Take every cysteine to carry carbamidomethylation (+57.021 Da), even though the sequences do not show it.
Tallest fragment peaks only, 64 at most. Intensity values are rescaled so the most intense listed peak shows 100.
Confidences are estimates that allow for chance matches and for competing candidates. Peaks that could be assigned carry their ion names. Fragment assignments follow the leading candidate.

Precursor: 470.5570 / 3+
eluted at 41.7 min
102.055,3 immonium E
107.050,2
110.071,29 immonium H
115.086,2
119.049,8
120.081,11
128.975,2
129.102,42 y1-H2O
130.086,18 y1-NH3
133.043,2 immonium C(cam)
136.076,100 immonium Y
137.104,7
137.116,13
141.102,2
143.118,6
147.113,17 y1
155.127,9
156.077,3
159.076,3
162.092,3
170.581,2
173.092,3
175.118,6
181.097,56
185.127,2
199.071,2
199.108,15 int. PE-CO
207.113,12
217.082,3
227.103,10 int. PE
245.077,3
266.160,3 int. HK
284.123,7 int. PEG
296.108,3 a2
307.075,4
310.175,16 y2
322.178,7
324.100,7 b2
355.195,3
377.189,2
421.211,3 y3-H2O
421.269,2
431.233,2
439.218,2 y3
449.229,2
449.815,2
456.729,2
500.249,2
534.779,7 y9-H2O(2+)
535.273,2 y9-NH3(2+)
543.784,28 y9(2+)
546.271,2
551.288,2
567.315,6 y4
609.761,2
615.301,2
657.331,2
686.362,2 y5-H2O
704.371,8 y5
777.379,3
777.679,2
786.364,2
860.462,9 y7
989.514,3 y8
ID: YCPEGVHKEYK (99%)
Formula: C63H92N16O19S; Theoretical neutral mass: 1408.6445 Da; Precursor error: +3.3 ppm; Bonds covered: 8 of 10; Taxon: Homo sapiens; Order not fixed by the main ion series: Y1-C2, G5-V6

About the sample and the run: Organism: Homo sapiens. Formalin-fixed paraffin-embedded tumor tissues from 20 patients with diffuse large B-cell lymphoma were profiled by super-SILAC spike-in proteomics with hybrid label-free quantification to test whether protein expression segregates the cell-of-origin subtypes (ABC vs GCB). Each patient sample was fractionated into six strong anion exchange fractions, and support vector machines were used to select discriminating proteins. Recorded for this sample: material: formalin-fixed paraffin-embedded tumor tissue; clinical group: diffuse large B-cell lymphoma; mixed: patient tumor and super-SILAC cell line standard; extract: tryptic peptides, strong anion exchange fractionation. Peptides were produced with trypsin as the protease. Fragmentation mode: HCD.